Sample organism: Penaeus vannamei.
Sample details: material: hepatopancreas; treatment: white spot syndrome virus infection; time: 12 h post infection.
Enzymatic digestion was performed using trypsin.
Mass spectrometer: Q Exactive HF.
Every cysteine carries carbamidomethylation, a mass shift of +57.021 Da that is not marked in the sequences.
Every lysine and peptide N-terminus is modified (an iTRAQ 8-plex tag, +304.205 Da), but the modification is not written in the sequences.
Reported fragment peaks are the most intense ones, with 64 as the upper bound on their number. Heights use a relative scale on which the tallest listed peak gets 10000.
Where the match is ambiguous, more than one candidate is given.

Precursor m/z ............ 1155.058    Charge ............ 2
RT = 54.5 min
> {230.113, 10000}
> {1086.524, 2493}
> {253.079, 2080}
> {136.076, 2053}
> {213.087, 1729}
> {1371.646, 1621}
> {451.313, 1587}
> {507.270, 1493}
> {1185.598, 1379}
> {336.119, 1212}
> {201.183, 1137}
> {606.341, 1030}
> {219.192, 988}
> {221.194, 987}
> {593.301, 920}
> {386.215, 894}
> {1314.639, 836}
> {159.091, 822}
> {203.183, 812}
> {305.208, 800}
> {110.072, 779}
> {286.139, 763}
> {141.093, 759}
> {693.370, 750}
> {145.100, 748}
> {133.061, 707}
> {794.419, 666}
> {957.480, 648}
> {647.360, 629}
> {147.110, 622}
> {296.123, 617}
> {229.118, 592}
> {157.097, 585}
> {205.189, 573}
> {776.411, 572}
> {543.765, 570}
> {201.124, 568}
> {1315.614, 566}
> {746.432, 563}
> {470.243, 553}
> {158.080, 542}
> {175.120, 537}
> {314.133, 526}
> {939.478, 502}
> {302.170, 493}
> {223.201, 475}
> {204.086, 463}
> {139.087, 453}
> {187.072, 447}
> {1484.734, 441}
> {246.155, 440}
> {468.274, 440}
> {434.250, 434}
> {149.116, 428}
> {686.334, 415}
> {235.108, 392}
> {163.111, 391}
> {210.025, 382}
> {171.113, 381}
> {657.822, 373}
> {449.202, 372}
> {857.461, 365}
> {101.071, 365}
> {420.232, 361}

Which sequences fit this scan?
SDVSTYEVEGIGYDFIPN (high, 99%)

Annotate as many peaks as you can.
{"y1": 133.06, "immonium Y": 136.08, "internal GI": 171.11, "internal EG": 187.07, "internal EV-CO": 201.12, "y2-NH3": 213.09, "internal EV": 229.12, "y2": 230.11, "internal VEG": 286.14, "internal GYD": 336.12, "internal IGYD": 449.20, "b2": 507.27, "b3": 606.34, "b4": 693.37, "b5-H2O": 776.41, "b5": 794.42, "b6-H2O": 939.48, "b6": 957.48, "b7": 1086.52, "b8": 1185.60, "b9": 1314.64, "b10": 1371.65, "b11": 1484.73}